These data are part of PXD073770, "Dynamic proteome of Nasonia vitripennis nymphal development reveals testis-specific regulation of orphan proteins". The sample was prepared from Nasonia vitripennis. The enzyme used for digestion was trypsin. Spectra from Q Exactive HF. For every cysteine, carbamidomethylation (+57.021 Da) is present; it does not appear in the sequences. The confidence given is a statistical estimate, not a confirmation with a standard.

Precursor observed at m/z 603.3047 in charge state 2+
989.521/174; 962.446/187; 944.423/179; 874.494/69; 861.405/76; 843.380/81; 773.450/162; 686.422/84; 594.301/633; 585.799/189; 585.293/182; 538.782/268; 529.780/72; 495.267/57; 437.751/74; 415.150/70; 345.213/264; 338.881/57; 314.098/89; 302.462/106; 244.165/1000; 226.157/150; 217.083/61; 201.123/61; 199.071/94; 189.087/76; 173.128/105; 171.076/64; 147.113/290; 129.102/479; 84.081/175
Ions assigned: y1 +K = 147.113 | y2 +P = 244.165 | y3 +T = 345.213 | y6 +NKV = 686.422 | y7 +S = 773.450 | y8 +T = 874.494 | y8²⁺ = 437.751 | y9 +D = 989.521 | y9²⁺ = 495.267 | y10²⁺ +S = 538.782 | b2 +ES = 217.083 | b8 = 861.405 | b9 +T = 962.446 | y1-H2O = 129.102 | y2-H2O = 226.157 | y10-H2O²⁺ = 529.780 | b2-H2O = 199.071 | b3-H2O = 314.098 | b4-H2O = 415.150 | b8-H2O = 843.380 | b9-H2O = 944.423 | a2 = 189.087 | precursor-H2O²⁺ = 594.301 | VT-CO internal = 173.128 | VT internal = 201.123 | imm(K-NH3) = 84.081
Sequences that fit:
  ESDTSNKVTPK | 0.99
Formula: C49H84N14O21 | Calculated monoisotopic mass: 1204.5935 Da | Error: +1.1 ppm | Explained intensity: 89% | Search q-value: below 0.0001 | Protein: mRNA-decapping enzyme C-terminal domain-containing protein (100116777, A0A7M7QXZ6) | Neutral mass: 1204.595 Da | Order not shown by the fragments: N6-V8